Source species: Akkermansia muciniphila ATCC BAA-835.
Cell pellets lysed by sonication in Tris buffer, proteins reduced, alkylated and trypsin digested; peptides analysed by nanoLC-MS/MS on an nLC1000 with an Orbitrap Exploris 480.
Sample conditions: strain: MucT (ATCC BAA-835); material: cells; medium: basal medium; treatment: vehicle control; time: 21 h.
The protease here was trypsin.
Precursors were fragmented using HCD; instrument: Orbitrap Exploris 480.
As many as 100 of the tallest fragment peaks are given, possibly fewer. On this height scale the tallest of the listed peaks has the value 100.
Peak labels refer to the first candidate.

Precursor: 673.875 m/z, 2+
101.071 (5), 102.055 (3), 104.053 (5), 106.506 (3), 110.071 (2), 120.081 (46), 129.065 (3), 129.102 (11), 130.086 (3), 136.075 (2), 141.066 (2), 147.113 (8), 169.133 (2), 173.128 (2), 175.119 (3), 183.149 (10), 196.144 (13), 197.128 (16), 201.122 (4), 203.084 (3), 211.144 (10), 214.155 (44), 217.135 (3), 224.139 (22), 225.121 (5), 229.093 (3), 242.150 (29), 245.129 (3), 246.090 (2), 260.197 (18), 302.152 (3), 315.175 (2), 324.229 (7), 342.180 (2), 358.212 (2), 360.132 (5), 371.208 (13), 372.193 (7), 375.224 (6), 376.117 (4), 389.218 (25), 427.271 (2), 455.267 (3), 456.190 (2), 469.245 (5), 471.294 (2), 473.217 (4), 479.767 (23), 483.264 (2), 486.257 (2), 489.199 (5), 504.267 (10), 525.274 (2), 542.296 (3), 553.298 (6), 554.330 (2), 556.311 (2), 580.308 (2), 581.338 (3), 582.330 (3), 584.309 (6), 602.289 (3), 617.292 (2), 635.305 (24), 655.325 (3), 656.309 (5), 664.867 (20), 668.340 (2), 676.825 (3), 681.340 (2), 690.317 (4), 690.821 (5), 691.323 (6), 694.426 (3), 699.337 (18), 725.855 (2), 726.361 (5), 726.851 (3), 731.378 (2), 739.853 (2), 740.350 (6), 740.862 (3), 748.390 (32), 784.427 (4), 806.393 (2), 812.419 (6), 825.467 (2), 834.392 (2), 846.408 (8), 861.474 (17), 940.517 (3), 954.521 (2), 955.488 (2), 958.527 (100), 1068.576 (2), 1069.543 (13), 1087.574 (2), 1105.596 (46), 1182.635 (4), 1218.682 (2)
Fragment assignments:
- a1, 101.07
- E immonium, 102.06
- M immonium, 104.05
- F immonium, 120.08
- y1-H2O, 129.10
- y1-NH3, 130.09
- y1, 147.11
- internal PL-CO, 183.15
- internal PL, 211.14
- a2, 214.16
- internal FP-CO, 217.14
- b2-H2O, 224.14
- b2-NH3, 225.12
- b2, 242.15
- internal FP, 245.13
- y2, 260.20
- internal PLL, 324.23
- internal LFP, 358.21
- b3-H2O, 371.21
- b3-NH3, 372.19
- y3, 375.22
- internal MED, 376.12
- b3, 389.22
- internal PLLM, 455.27
- b4-NH3, 469.25
- internal LFPL, 471.29
- y8^2, 479.77
- y4-H2O, 486.26
- internal LMED, 489.20
- y4, 504.27
- y9^2, 553.30
- b5-NH3, 582.33
- internal PLLME, 584.31
- y5-H2O, 617.29
- y5, 635.31
- p-H2O^2, 664.87
- b6-H2O, 694.43
- internal PLLMED, 699.34
- y6, 748.39
- b7-H2O, 825.47
- y7, 861.47
- y8-H2O, 940.52
- b8-NH3, 955.49
- y8, 958.53
- b9-H2O, 1069.54
- y9, 1105.60
- y10, 1218.68
Best match: QLFPLLMEDLK - 0.99
PTMs: none | Molecular formula: C63H103N13O17S | Calculated mass: 1345.7316 Da | Intensity explained: 78% | Bond coverage: 10 of 10 | Observed mass: 1345.735 Da